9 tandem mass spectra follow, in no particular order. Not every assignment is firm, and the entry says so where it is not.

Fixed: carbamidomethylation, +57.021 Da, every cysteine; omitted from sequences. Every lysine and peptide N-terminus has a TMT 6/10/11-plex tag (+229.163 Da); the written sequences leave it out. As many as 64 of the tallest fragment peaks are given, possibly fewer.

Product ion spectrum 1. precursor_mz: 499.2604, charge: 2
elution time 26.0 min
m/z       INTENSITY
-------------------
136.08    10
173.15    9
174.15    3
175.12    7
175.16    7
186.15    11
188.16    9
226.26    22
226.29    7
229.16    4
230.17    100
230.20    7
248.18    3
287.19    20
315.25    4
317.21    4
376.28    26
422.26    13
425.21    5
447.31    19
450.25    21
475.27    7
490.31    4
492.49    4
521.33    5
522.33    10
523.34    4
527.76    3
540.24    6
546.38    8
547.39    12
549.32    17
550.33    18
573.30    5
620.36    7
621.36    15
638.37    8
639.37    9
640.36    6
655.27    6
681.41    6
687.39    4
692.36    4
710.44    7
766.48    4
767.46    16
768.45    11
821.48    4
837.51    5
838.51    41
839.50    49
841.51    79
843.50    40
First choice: none found

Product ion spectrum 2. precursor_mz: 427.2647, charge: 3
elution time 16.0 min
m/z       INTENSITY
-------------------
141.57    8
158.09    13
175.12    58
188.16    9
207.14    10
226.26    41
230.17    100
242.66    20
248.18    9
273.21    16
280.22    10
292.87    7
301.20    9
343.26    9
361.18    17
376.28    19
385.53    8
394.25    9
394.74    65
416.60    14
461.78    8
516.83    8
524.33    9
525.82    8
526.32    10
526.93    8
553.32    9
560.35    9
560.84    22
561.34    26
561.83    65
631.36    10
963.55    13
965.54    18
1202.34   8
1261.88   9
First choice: no confident match

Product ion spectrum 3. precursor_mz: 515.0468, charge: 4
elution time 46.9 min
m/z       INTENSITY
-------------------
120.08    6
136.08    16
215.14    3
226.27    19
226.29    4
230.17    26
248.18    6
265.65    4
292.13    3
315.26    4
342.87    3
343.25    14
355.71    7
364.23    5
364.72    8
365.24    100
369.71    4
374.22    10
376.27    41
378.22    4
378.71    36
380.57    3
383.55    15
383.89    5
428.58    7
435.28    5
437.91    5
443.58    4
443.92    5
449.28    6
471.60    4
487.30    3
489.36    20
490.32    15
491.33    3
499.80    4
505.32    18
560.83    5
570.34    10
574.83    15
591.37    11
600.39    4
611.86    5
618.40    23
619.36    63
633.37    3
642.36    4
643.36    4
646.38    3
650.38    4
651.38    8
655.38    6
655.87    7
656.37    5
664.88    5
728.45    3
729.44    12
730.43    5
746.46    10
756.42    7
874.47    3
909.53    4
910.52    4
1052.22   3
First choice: no reliable match

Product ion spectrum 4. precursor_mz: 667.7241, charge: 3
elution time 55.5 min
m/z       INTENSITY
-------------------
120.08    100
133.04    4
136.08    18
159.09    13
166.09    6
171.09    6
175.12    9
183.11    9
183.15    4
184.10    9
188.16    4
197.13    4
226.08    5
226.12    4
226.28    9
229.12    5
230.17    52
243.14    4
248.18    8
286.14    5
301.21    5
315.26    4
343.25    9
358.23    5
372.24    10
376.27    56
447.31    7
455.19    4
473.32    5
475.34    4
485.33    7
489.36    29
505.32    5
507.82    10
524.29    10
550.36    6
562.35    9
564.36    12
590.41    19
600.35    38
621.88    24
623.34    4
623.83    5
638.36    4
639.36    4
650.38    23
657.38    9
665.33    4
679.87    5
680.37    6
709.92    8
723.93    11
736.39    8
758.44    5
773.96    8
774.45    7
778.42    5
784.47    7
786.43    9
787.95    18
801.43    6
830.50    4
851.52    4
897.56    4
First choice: LIAEQLLYEHWK
Chance of being right: 25%
Alternatives: another sequence or form (confidence 75%)
Fragment annotation:
y1: 376.27
y2: 562.35
b1: 343.25
b5: 784.47
b6: 897.56
a1: 315.26
imm(Y): 136.08
imm(W): 159.09
whole tag: 230.17

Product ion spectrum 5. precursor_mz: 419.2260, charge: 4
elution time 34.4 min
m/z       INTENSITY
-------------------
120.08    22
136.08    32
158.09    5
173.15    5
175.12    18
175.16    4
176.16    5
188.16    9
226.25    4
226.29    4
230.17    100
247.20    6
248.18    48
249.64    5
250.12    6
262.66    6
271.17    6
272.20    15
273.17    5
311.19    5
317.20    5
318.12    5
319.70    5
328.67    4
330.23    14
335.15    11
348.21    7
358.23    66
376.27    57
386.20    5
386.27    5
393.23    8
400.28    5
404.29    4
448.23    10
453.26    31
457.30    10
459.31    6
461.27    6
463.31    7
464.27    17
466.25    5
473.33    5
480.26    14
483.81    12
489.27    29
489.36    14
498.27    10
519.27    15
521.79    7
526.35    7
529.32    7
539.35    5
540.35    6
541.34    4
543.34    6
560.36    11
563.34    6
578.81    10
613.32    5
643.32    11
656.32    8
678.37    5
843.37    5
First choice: no peptide assigned

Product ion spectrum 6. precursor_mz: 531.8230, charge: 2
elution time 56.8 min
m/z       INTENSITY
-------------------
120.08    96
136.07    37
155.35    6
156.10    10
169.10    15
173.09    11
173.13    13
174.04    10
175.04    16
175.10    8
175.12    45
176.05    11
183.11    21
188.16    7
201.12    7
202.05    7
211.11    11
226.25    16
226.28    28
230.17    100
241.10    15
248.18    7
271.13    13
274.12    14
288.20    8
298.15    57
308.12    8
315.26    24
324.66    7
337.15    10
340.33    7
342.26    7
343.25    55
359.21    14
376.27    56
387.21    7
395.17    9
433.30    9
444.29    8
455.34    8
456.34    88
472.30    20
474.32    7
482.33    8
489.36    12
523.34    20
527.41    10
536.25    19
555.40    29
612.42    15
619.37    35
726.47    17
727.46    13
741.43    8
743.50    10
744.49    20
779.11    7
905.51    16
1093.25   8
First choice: not identified

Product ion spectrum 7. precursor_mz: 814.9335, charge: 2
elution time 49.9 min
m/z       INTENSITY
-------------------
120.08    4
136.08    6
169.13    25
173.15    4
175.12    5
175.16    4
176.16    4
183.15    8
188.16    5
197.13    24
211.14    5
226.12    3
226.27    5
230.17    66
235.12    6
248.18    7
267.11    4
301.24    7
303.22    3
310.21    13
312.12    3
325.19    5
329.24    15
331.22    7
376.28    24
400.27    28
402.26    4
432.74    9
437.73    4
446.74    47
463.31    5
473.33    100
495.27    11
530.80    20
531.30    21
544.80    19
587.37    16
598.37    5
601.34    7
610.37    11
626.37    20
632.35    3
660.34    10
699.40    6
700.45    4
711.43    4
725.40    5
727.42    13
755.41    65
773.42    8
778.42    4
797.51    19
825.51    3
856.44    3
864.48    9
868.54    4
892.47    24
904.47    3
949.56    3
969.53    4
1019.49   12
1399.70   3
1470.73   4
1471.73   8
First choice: unidentified

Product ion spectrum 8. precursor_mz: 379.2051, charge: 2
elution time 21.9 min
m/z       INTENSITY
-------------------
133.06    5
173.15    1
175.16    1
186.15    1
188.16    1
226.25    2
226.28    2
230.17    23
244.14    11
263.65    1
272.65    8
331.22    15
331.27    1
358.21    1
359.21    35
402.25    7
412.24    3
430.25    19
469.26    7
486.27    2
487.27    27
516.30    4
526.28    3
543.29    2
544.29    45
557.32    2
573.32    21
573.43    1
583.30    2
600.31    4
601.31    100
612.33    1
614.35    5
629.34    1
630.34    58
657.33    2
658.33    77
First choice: unassigned

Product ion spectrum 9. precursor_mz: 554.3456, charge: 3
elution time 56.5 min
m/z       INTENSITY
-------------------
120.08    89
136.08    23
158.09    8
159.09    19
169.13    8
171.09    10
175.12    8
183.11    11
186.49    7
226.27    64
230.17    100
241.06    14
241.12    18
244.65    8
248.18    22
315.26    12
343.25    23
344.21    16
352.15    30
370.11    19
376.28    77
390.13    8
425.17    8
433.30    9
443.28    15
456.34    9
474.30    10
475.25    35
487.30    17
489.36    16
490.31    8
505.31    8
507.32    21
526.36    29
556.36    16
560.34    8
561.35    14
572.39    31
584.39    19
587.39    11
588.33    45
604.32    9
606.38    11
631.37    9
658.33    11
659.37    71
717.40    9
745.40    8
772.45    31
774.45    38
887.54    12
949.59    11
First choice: unknown

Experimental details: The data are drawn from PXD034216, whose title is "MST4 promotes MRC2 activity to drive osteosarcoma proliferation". The sample material stems from Homo sapiens. Sample conditions: strain: SaOS-2; material: osteosarcoma cells; tmt mix: MST4 overexpression and empty vector control, three replicates each. The peptides come from proteins digested with trypsin. Acquisition details: instrument Orbitrap Fusion, fragmentation HCD.